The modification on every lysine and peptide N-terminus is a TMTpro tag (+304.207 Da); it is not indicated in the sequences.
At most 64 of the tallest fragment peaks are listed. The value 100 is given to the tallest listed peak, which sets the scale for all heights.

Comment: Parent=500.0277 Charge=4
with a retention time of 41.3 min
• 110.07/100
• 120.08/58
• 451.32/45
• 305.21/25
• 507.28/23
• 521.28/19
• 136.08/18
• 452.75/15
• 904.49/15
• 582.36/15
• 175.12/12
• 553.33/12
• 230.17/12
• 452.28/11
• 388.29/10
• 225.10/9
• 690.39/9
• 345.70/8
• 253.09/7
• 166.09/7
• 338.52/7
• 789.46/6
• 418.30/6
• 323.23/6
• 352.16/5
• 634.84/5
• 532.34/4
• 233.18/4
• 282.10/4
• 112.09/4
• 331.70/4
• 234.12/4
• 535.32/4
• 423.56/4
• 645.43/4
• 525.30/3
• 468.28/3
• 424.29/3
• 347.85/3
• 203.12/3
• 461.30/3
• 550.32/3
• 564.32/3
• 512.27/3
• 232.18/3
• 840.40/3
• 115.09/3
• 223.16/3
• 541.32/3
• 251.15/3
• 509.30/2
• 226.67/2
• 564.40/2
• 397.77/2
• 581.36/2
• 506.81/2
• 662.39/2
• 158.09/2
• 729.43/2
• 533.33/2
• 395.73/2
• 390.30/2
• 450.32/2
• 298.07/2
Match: FTHVDHINFMK, very strong
Chemical formula: C80[13C]14H143N19[15N]4O22S | Calculated monoisotopic mass: 1996.0850 Da | Precursor mass error: -1.6 ppm | Taxon: Homo sapiens | Observed mass: 1996.082 Da
Assigned peaks:
- H immonium, 110.07
- F immonium, 120.08
- int HI-CO, 223.16
- int DH-CO, 225.10
- int HI, 251.15
- int DH, 253.09
- whole tag, 305.21
- b3 2+, 345.70
- b6 3+, 347.85
- int HVD, 352.16
- b8 3+, 423.56
- a1, 424.29
- y1, 451.32
- b1, 452.28
- b5 2+, 452.75
- b6-H2O 2+, 512.27
- b6 2+, 521.28
- b2-H2O, 535.32
- b2, 553.33
- y2, 582.36
- b8 2+, 634.84
- a3, 662.39
- b3, 690.39
- y3, 729.43
- b4, 789.46
- b5, 904.49

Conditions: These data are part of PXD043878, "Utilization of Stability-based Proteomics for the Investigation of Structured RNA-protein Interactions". Organism(s): Homo sapiens. Sample conditions: strain: LNCaP; material: nuclear lysate. Digestion was done with trypsin. Fragmentation: HCD; instrument: Orbitrap Exploris 480.